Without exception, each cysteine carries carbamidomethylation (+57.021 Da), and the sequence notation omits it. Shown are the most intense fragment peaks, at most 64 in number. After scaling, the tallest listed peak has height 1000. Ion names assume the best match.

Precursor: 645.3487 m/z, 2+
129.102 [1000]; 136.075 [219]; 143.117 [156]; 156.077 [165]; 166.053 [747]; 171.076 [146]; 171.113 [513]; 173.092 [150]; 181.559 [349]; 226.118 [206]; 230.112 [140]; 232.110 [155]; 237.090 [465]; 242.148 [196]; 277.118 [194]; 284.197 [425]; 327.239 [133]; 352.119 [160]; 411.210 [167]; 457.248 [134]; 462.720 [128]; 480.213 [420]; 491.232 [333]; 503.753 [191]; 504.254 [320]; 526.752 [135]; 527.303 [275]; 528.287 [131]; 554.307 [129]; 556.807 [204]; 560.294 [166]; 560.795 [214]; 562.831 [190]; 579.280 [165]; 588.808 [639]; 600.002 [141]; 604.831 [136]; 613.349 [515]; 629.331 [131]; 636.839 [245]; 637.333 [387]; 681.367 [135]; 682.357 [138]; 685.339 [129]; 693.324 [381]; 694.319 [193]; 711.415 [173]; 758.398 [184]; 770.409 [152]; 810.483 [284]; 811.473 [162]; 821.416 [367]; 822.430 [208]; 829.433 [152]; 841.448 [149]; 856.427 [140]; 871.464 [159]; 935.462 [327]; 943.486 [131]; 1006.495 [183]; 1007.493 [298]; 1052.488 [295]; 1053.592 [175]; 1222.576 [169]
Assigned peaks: 143.117 (a2), 166.053 (y1), 171.113 (b2), 173.092 (y2-CH4SO), 237.090 (y2), 242.148 (int. GLA), 284.197 (b3), 352.119 (y3), 411.210 (y7 2+), 480.213 (y4), 503.753 (y9 2+), 527.303 (b10 2+), 554.307 (b11-NH3 2+), 556.807 (y11-CH4SO 2+), 560.294 (y10 2+), 560.795 (y10 2+ iso1), 579.280 (y5), 588.808 (y11 2+), 613.349 (parent-CH4SO 2+), 636.839 (parent-NH3 2+), 693.324 (y6), 711.415 (b7), 810.483 (b8), 821.416 (y7), 871.464 (y8-CH4SO), 935.462 (y8), 1006.495 (y9)
Candidate: LGLANKNVKDAM[Oxidation] (confidence 99%)
Chemical formula: C54H96N16O18S
Monoisotopic mass: 1288.6809 Da
Bonds covered: 11 of 11
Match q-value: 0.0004
Source protein: Reticulon-4 (RTN4, Q9NQC3)
Taxon: Homo sapiens
Precursor neutral mass: 1288.683 Da
Specificity: one end was not made by the enzyme

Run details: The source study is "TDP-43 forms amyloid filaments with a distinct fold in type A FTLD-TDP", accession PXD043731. Sampled organism(s): Homo sapiens. Protein digestion was performed with chymotrypsin. Fragment spectra were generated by HCD and measured on Orbitrap Eclipse.